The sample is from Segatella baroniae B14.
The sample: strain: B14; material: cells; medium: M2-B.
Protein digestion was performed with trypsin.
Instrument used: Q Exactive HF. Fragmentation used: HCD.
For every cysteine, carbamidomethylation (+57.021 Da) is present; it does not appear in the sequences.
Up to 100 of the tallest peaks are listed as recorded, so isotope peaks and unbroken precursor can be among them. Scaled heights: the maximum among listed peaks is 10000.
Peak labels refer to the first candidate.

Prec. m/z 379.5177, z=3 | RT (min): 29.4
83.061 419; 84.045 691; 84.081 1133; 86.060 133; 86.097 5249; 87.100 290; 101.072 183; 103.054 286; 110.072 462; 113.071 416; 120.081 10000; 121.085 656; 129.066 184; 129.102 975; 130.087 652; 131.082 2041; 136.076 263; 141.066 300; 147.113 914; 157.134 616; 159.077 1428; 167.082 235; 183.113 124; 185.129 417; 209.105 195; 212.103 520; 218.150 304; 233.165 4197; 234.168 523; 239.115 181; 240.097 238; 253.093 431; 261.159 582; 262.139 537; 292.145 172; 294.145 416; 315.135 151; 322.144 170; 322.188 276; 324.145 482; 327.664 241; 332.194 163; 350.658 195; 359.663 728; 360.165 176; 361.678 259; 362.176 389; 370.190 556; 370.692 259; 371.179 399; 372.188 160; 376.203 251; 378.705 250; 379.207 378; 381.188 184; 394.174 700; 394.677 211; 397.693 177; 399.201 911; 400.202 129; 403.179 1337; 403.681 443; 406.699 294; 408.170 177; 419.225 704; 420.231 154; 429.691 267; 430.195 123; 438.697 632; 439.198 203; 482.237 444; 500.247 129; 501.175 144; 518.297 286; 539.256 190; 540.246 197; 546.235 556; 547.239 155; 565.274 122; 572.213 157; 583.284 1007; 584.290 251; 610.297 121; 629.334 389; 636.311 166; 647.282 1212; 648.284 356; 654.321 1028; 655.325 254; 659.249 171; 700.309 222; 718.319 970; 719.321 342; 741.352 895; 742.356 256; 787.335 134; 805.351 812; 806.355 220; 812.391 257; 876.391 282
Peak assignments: [(120.081, "imm F"), (86.097, "imm L/I"), (233.165, "a2"), (131.082, "internal AS-CO"), (159.077, "internal AS"), (403.179, "y7++"), (647.282, "y5"), (84.081, "imm K-NH3"), (654.321, "y6-CH4SO"), (583.284, "y5-CH4SO"), (129.102, "y1-H2O"), (718.319, "y6"), (147.113, "y1"), (399.201, "y3"), (741.352, "y7-CH4SO"), (805.351, "y7"), (359.663, "y6++"), (419.225, "b4"), (394.174, "y7-H2O++"), (121.085, "imm F isotope"), (130.087, "y1-NH3"), (438.697, "y8++"), (157.134, "internal IA-CO"), (261.159, "b2"), (546.235, "y4"), (262.139, "y2"), (234.168, "a2 isotope"), (324.145, "y5++"), (110.072, "imm H"), (482.237, "y4-CH4SO"), (403.681, "y7++ isotope"), (253.093, "internal HD"), (185.129, "internal IA"), (371.179, "y7-CH4SO++"), (648.284, "y5 isotope"), (719.321, "y6 isotope"), (141.066, "internal AS-H2O"), (406.699, "y8-CH4SO++"), (87.100, "imm L/I isotope"), (876.391, "y8"), (429.691, "y8-H2O++"), (812.391, "y8-CH4SO"), (742.356, "y7-CH4SO isotope"), (655.325, "y6-CH4SO isotope"), (584.290, "y5-CH4SO isotope"), (327.664, "y6-CH4SO++"), (700.309, "y6-H2O"), (806.355, "y7 isotope"), (394.677, "y7-H2O++ isotope"), (439.198, "y8++ isotope"), (350.658, "y6-H2O++"), (381.188, "y3-H2O"), (360.165, "y6++ isotope"), (292.145, "y5-CH4SO++"), (332.194, "b3"), (547.239, "y4 isotope"), (420.231, "b4 isotope"), (315.135, "y5-H2O++"), (501.175, "internal TM[Oxidation]HD"), (787.335, "y7-H2O"), (400.202, "y3 isotope"), (430.195, "y8-H2O++ isotope")]
Candidate: FIASATM[Oxidation]HDK (firm, 99%)
Modifications: oxidation on M7 | Chemical formula: C49H77N13O16S | Share of listed intensity explained: 83% | Bonds covered: 8 of 9 | Source protein: OmpA-related protein (PBR_2166, D8DWT8) | Position in protein: 888-897